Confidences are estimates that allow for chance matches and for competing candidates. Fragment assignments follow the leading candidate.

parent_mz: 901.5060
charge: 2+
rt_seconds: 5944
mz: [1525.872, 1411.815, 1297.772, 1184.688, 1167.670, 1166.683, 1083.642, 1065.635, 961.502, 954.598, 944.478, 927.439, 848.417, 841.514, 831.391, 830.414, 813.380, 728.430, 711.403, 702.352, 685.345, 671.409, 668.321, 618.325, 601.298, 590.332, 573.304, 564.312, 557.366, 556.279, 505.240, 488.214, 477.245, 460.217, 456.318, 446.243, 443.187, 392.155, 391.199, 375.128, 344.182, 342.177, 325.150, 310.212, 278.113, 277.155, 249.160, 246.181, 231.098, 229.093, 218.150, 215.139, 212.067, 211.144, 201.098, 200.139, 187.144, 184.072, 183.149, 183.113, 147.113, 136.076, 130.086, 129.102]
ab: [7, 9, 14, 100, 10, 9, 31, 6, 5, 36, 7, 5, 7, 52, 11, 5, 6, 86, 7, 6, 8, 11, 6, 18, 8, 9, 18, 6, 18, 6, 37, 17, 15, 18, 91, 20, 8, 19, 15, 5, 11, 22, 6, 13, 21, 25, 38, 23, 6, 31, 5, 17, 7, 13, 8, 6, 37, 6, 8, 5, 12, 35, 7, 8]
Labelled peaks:
y(1)-H2O: 129.102
y(1)-NH3: 130.086
imm Y: 136.076
y(1): 147.113
int PI-CO: 183.149
int IT-CO: 187.144
int NN-CO: 201.098
int PI: 211.144
int IT: 215.139
int NN: 229.093
int TE: 231.098
y(2): 246.181
a(2): 249.160
b(2): 277.155
int YN: 278.113
int PIV: 310.212
int NNI: 342.177
int ITE: 344.182
b(3): 391.199
int YNN: 392.155
y(4): 456.318
a(4): 477.245
b(4)-NH3: 488.214
b(4): 505.240
y(5): 557.366
a(5): 590.332
b(5)-NH3: 601.298
b(5): 618.325
y(6): 671.409
b(6)-NH3: 702.352
y(7)-NH3: 711.403
y(7): 728.430
b(7)-NH3: 831.391
y(8): 841.514
b(7): 848.417
b(8)-NH3: 944.478
y(9): 954.598
b(8): 961.502
y(10)-H2O: 1065.635
y(10): 1083.642
y(11)-H2O: 1166.683
y(11)-NH3: 1167.670
y(11): 1184.688
y(12): 1297.772
y(13): 1411.815
ID: IYNNITELIGNTPIVK (prob. 99%)
Mods: none | Molecular formula: C82H136N20O25 | Calculated mass: 1800.9985 Da | Mass error: -0.6 ppm | Explained intensity: 87% | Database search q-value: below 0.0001 | Source protein: Cysteine synthase (cysK, A0AAX1JZP6) | Species: Streptococcus mutans | Measured neutral mass: 1800.997 Da | Order not fixed by the main ion series: I1-Y2, P13-I14

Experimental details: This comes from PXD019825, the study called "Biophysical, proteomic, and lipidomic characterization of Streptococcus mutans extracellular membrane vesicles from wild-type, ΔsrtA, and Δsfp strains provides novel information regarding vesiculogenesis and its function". The biological material was derived from Streptococcus mutans serotype C. Experimental condition: material: cytoplasmic membrane; medium: Terleckyj defined medium; genotype: sfp deletion. Proteins were cut into peptides with trypsin. What were the spectra measured on? Q Exactive HF.